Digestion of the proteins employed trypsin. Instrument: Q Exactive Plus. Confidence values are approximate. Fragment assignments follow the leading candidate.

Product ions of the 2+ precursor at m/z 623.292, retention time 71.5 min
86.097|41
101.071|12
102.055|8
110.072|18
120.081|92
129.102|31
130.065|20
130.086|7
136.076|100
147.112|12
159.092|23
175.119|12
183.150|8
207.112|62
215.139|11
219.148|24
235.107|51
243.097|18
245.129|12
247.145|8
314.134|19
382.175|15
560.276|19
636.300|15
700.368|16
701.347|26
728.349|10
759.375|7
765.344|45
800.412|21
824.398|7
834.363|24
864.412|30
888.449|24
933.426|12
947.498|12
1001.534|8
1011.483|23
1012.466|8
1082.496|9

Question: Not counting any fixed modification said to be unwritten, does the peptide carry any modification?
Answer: Reportable modification: yes; oxidation on M8.

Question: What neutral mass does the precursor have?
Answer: The neutral mass is 1244.569 Da, from (m/z − 1.00728) × 2.

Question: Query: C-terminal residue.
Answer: Lysine, K.

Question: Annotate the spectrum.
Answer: {"y1": 147.112, "y5": 636.300, "y6": 765.344, "y7": 864.412, "y8": 1011.483, "b2": 235.107, "b3": 382.175, "y1-H2O": 129.102, "y1-NH3": 130.086, "y6-CH4SO": 701.347, "y7-CH4SO": 800.412, "a2": 207.112, "int(FV-CO)": 219.148, "int(FV)": 247.145, "E immonium": 102.055, "F immonium": 120.081, "Y immonium": 136.076}

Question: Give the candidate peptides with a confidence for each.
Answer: YAFVENEM[Oxidation]VK
P(correct): 0.98